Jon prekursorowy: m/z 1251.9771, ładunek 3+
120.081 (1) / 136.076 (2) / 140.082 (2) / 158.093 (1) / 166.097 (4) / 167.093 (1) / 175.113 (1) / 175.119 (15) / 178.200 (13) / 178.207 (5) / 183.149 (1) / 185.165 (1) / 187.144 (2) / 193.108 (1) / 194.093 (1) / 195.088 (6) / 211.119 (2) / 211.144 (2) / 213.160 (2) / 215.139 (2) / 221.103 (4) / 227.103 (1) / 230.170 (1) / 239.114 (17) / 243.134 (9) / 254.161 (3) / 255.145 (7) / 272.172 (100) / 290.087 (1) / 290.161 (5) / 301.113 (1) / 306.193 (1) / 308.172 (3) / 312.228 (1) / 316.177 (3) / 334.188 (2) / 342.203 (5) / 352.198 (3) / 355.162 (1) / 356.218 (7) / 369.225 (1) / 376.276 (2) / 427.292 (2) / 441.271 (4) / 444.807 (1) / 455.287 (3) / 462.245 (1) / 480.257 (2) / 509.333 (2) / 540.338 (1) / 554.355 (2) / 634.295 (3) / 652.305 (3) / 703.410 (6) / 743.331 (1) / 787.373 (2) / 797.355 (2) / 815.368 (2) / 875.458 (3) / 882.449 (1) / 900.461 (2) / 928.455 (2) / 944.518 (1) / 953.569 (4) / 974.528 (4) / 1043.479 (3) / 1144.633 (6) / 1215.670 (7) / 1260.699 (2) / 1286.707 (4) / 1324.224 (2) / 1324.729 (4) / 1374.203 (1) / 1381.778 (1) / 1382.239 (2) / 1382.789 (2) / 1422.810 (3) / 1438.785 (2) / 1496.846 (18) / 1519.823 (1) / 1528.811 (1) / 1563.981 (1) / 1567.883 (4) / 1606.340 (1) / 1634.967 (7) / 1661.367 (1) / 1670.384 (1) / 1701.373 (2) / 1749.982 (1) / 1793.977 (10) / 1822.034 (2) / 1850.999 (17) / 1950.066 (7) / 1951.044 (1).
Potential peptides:
1. HTIQGDYIDTM(ox)EEIADLVGVRPNILPLVFTDPR (confidence 90%)
Modifications: oxidation on M11
Calculated mass: 3752.9084 Da
Mass error: +0.3 ppm
Explained intensity: 50%
Bond coverage: 12 of 32
Species: Mus musculus
Measured neutral mass: 3752.909 Da
Order not fixed by the main ion series: H1-T2, G5-D6, T10-D16, L17-R21, P22-L25, P26-D31
Matched peaks:
imm. F: 120.081
imm. Y: 136.076
y_1-NH3: 158.093
y_1: 175.119
internal LP-CO: 183.149
internal LV-CO: 185.165
internal TI-CO: 187.144
a_2: 211.119
internal LP: 211.144
internal LV: 213.160
internal TI: 215.139
b_2-H2O: 221.103
b_2: 239.114
internal EI: 243.134
y_2-H2O: 254.161
y_2-NH3: 255.145
y_2: 272.172
internal QGD: 301.113
b_3-H2O: 334.188
b_3: 352.198
b_4-H2O: 462.245
b_4: 480.257
b_6-H2O: 634.295
b_6: 652.305
a_7: 787.373
b_7-H2O: 797.355
b_7: 815.368
a_8: 900.461
b_8: 928.455
y_8: 944.518
y_17^2: 953.569
b_9: 1043.479
y_12: 1381.778
y_12 13C: 1382.789

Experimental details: The specimen is from Mus musculus. Sample details: run type: fraction series; material: liver; genotype: Hlcs floxed; time: 24 h fasted; tmt mix: eGFP-injected control and iCre-injected Hlcs liver knockout; fraction: 2. Protease for the digest: trypsin. The instrument in this experiment was Orbitrap Fusion Lumos; ions were fragmented by HCD.